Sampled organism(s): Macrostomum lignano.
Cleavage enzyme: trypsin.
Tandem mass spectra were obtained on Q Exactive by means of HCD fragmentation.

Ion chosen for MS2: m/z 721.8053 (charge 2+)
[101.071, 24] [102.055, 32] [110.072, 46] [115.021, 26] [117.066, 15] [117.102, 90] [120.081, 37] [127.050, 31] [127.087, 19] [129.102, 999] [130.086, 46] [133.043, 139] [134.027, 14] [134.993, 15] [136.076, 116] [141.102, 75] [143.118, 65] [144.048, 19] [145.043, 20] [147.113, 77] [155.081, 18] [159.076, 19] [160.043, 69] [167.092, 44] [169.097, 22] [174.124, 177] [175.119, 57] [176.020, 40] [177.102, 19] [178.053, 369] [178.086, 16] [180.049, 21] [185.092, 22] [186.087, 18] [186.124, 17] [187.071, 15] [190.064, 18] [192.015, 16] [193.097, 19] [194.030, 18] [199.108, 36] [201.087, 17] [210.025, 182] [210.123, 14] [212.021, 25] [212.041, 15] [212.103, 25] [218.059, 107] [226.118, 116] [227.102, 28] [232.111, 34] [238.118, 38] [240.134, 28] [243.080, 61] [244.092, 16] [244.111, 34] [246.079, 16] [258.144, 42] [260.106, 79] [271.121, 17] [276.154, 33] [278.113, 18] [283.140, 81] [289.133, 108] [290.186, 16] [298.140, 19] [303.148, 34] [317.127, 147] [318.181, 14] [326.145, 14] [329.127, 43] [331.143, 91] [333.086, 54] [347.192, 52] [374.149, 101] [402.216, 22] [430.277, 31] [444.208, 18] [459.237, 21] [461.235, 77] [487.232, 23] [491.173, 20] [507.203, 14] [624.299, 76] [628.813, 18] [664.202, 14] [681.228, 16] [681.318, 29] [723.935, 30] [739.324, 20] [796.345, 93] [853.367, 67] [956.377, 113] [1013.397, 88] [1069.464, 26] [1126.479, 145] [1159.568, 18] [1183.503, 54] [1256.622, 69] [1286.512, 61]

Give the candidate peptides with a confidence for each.
[+57.0215]-VC[+57.0215]GLC[+57.0215]GDYNAEK
Confidence: fairly confident

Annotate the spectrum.
129.102: a1; 317.127: b2; 1126.479: y10; 133.043: imm(C(cam)); 136.076: imm(Y); 956.377: y8; 289.133: a2; 218.059: internal C[+57.0215]G; 374.149: b3; 796.345: y7; 331.143: internal C[+57.0215]GL; 147.113: y1; 461.235: y4; 624.299: y5; 1286.512: y11; 333.086: internal C[+57.0215]GD; 347.192: y3; 130.086: y1-NH3; 258.144: y2-H2O; 276.154: y2; 102.055: imm(E); 1069.464: y9; 487.232: b4; 459.237: a4; 739.324: y6; 491.173: internal C[+57.0215]GLC[+57.0215]; 186.087: internal NA; 444.208: y4-NH3; 278.113: internal YN; 190.064: internal C[+57.0215]G-CO; 201.087: internal AE

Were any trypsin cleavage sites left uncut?
No.